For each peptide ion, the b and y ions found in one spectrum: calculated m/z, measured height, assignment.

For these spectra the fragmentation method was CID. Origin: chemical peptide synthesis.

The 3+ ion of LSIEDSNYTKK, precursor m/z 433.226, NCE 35
138.11	1	y2++
147.11	1	y1
201.12	11	b2
270.16	1	y4++
275.21	1	y2
314.21	1	b3
327.18	1	y5++
370.70	7	y6++
376.26	1	y3
428.21	1	y7++
443.25	1	b4
492.74	9	y8++
539.32	1	y4
549.28	100	y9++
558.28	2	b5
576.28	1	b10++
592.79	73	y10++
645.31	1	b6
653.36	1	y5
740.39	1	y6
759.35	1	b7
855.42	1	y7
922.42	1	b8
984.46	1	y8
1023.46	1	b9

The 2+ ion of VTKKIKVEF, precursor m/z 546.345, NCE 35
166.09	3	y1
201.12	9	b2
229.16	9	b4++
295.13	3	y2
318.19	1	y5++
329.22	4	b3
349.75	2	b6++
382.24	1	y6++
394.20	4	y3
399.28	3	b7++
446.29	63	y7++
457.31	9	b4
463.81	100	b8++
496.81	51	y8++
522.29	17	y4
570.40	15	b5
635.38	32	y5
698.49	11	b6
763.47	48	y6
797.56	22	b7
891.57	20	y7
926.60	4	b8
992.61	3	y8

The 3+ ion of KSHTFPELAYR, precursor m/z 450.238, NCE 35
175.12	1	y1
177.10	1	b3++
205.11	1	y3++
216.13	1	b2
261.66	2	y4++
301.16	11	b5++
326.18	1	y5++
338.18	5	y2
349.68	3	b6++
353.19	2	b3
374.70	100	y6++
409.22	14	y3
414.21	9	b7++
448.24	1	y7++
454.24	1	b4
470.75	7	b8++
498.76	1	y8++
506.27	3	b9++
522.30	16	y4
567.29	2	y9++
587.80	1	b10++
601.31	23	b5
610.81	3	y10++
651.35	5	y5
698.36	1	b6
748.40	15	y6
827.40	2	b7
895.47	1	y7
940.49	1	b8
996.51	1	y8
1011.53	1	b9

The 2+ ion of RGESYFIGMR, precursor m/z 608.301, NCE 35
175.12	14	y1
214.13	9	b2
297.14	1	b5++
306.16	8	y2
312.17	8	y5++
343.17	39	b3
363.18	16	y3
393.70	1	y6++
427.21	9	b7++
430.20	8	b4
437.22	1	y7++
476.26	17	y4
501.74	5	y8++
530.25	11	y9++
593.27	42	b5
623.33	17	y5
740.34	55	b6
786.40	19	y6
853.42	100	b7
873.43	88	y7
910.44	72	b8
1002.47	33	y8
1041.48	93	b9
1059.49	95	y9

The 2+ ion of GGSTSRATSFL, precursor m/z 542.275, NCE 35
202.08	1	b3
273.64	1	b6++
279.17	47	y2
303.13	3	b4
309.15	1	b7++
347.70	1	y6++
359.68	1	b8++
366.20	30	y3
390.16	2	b5
391.21	1	y7++
403.19	2	b9++
441.74	12	y8++
476.73	93	b10++
485.25	16	y9++
513.76	3	y10++
546.26	2	b6
617.30	28	b7
694.39	10	y6
718.35	100	b8
781.42	24	y7
805.38	74	b9
882.47	6	y8
952.45	42	b10
969.50	1	y9

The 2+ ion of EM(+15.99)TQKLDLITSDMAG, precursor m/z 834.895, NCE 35
277.09	2	b2
278.12	4	y3
378.13	3	b3
393.14	4	y4
431.70	3	b7++
480.18	5	y5
488.24	16	b8++
506.19	31	b4
581.22	57	y6
582.30	11	y11++
595.31	5	b10++
634.29	7	b5
646.33	14	y12++
694.31	30	y7
696.34	62	b12++
696.86	62	y13++
747.37	23	b6
761.86	54	b13++
770.37	41	y14++
797.38	100	b14++
807.39	46	y8
862.40	11	b7
922.42	9	y9
975.48	33	b8
1035.50	23	y10
1088.57	85	b9
1163.60	9	y11
1189.61	22	b10
1276.65	8	b11
1291.66	3	y12
1391.67	9	b12
1392.70	8	y13
1522.71	1	b13

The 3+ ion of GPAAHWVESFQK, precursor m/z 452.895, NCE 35
138.09	1	y2++
147.11	1	y1
155.08	4	b2
217.61	1	b5++
226.12	2	b3
255.14	1	y4++
275.17	1	y2
297.16	1	b4
310.65	1	b6++
319.66	1	y5++
360.18	7	b7++
369.20	1	y6++
422.24	1	y3
424.71	4	b8++
434.21	27	b5
462.23	1	y7++
468.22	1	b9++
509.27	6	y4
530.76	7	y8++
541.76	1	b10++
566.28	17	y9++
601.80	100	y10++
605.79	1	b11++
620.29	2	b6
638.31	11	y5
650.33	1	y11++
719.36	1	b7
737.38	3	y6
848.40	1	b8
923.46	2	y7
935.44	1	b9
1060.52	1	y8
1082.51	1	b10

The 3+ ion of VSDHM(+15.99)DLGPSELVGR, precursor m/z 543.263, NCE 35
166.11	1	y3++
175.12	3	y1
187.11	1	b2
220.10	1	b4++
222.65	1	y4++
232.14	10	y2
287.17	1	y5++
293.62	1	b5++
302.13	1	b3
330.69	1	y6++
331.21	34	y3
351.13	4	b6++
379.21	100	y7++
407.67	35	b7++
407.72	35	y8++
436.18	16	b8++
439.19	3	b4
444.29	39	y4
464.27	7	y9++
484.71	8	b9++
528.23	17	b10++
573.34	27	y5
586.23	3	b5
592.75	17	b11++
595.30	2	y11++
649.29	27	b12++
660.37	24	y6
663.83	4	y12++
698.82	13	b13++
701.26	10	b6
721.34	10	y13++
727.34	2	b14++
757.42	23	y7
764.86	11	y14++
814.34	53	b7
814.44	53	y8
871.36	56	b8
927.53	1	y9
968.41	1	b9
1042.55	1	y10
1055.45	1	b10
1184.49	1	b11
1297.57	1	b12

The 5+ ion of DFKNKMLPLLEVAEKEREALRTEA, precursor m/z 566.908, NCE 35
196.10	1	b3++
219.10	1	y2
253.12	1	b4++
255.46	1	b6+++
263.10	4	b2
293.16	1	b7+++
295.17	1	y5++
317.17	2	b5++
320.15	1	y3
325.51	3	b8+++
330.69	1	y6++
363.20	1	b9+++
382.69	6	b6++
391.20	1	b3
395.21	1	y7++
401.55	21	y10+++
444.57	1	y11+++
468.25	8	y12+++
473.26	2	y8++
476.25	1	y4
487.76	5	b8++
500.61	2	b13+++
505.24	3	b4
537.78	9	y9++
543.63	1	b14+++
544.28	100	y14+++
544.30	100	b9++
581.98	8	y15+++
586.33	1	b15+++
589.33	1	y5
600.84	2	b10++
619.67	14	y16+++
629.34	3	b16+++
633.34	8	b5
660.37	3	y6
665.37	11	b11++
666.35	13	y11++
701.87	27	y12++
714.90	3	b12++
724.39	1	b18+++
733.40	5	y19+++
750.42	1	b13++
751.40	18	y13++
764.38	3	b6
789.41	2	y7
814.94	2	b14++
815.92	19	y14++
837.80	1	b21+++
856.81	1	y22+++
871.48	1	b22+++
872.47	31	y15++
877.46	9	b7
914.49	1	b23+++
929.01	5	y16++
943.51	1	b16++
945.51	1	y8
974.51	1	b8
977.53	3	y17++
1021.56	1	b17++
1074.55	1	y9
1087.60	1	b9
1099.60	1	y19++
1121.60	1	b19++
1163.64	1	y20++
1200.68	1	b10
1202.65	1	y10
1306.72	1	b22++
1331.69	1	y11
1402.73	1	y12